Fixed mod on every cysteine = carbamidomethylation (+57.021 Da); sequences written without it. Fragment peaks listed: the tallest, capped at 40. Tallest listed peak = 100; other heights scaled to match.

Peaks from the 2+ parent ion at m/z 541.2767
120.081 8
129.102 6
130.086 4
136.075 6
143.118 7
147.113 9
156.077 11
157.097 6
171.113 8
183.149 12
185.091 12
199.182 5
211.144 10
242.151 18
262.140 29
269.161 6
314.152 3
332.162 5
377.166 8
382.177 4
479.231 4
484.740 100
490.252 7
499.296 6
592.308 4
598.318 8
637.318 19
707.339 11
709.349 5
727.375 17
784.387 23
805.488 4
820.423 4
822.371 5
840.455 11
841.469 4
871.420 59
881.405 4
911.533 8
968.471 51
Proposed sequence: IPSFFLDDK
Est. probability: 0.90
Modifications: none; Monoisotopic mass: 1080.5492 Da; Mass error: -9.5 ppm; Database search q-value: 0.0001; Neutral mass: 1080.539 Da; Order not shown by the fragments: none
Peak identities: 147.113 is y1 | 262.140 is y2 | 377.166 is y3 | 490.252 is y4 | 637.318 is y5 | 784.387 is y6 | 871.420 is y7 | 968.471 is y8 | 484.740 is y8++ | 211.144 is b2 | 592.308 is b5 | 820.423 is b7 | 129.102 is y1-H2O | 130.086 is y1-NH3 | 183.149 is a2 | 157.097 is internal PS-CO | 185.091 is internal PS | 314.152 is internal PSF-H2O | 332.162 is internal PSF | 382.177 is internal SFF | 479.231 is internal PSFF | 707.339 is internal PSFFLD | 120.081 is immonium F

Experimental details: Sample from Scophthalmus maximus. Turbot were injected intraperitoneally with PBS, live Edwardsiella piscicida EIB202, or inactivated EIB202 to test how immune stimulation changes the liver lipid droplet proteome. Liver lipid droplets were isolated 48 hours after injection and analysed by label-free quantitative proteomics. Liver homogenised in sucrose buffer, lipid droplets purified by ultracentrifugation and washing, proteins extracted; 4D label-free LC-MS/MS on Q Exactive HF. Sample details: material: liver lipid droplets; time: 48 hours post-injection; treatment: PBS injection (control). Digested with trypsin. Acquisition details: instrument Q Exactive HF, fragmentation HCD.